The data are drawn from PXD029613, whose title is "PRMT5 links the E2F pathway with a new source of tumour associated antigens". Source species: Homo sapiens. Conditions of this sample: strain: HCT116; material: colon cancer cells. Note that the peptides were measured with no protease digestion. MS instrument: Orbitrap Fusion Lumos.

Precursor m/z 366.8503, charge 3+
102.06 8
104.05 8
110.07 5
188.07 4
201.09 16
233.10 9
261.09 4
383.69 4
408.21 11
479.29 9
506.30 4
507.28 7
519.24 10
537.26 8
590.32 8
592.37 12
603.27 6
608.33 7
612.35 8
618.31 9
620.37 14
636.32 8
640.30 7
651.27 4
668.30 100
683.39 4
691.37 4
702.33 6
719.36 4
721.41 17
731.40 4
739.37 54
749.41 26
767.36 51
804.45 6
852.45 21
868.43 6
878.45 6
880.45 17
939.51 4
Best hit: MEHNRVLEA
ID confidence: probable, 95%
Molecular formula: C45H75N15O15S; Calculated monoisotopic mass: 1097.5288 Da; Matched intensity: 64%; Cleavages seen: 4 of 8; From protein: Fatty acid synthase (FASN, P49327); Protein's organism: Homo sapiens
What each peak is:
mz,ion
102.06,immonium E
104.05,immonium M
110.07,immonium H
201.09,y2-H2O
233.10,a2
261.09,b2
408.21,internal-HNR
507.28,internal-HNRV
537.26,internal-EHNR
640.30,a5
651.27,b5-NH3
668.30,b5
683.39,y6-H2O
739.37,a6
767.36,b6
852.45,a7
880.45,b7